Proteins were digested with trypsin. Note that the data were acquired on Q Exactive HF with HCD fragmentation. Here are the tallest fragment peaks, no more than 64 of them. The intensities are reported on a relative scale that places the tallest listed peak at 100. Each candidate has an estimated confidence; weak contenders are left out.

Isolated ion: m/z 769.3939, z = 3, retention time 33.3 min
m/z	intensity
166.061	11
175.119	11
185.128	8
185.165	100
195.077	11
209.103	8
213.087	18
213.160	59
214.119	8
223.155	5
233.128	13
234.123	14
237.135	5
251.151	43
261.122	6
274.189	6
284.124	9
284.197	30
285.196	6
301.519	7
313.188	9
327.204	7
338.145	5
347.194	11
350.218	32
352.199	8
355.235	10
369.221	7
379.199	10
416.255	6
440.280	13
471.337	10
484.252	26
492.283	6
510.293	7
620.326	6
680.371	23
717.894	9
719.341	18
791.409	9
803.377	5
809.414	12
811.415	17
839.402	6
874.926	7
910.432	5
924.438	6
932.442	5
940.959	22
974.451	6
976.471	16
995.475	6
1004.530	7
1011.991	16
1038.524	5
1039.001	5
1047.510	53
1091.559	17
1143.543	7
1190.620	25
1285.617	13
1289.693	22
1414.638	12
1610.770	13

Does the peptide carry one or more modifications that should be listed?
No reportable modification.

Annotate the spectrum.
347.19: y3 | 484.25: y4 | 680.37: y6 | 809.41: y7 | 924.44: y8 | 995.48: y9 | 811.42: y14 2+ | 940.96: y17 2+ | 976.47: y18 2+ | 1011.99: y19 2+ | 1047.51: y20 2+ | 213.16: b2 | 284.20: b3 | 355.24: b4 | 791.41: y7-H2O | 932.44: y17-NH3 2+ | 1039.00: y20-NH3 2+ | 185.17: a2 | 185.13: int IA | 209.10: int HA | 214.12: int AAA | 237.14: int VH | 327.20: int IAAA | 338.15: int HAE

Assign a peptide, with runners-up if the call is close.
VIAAAGSDERVELADEPVHAEK
Match probability: 0.99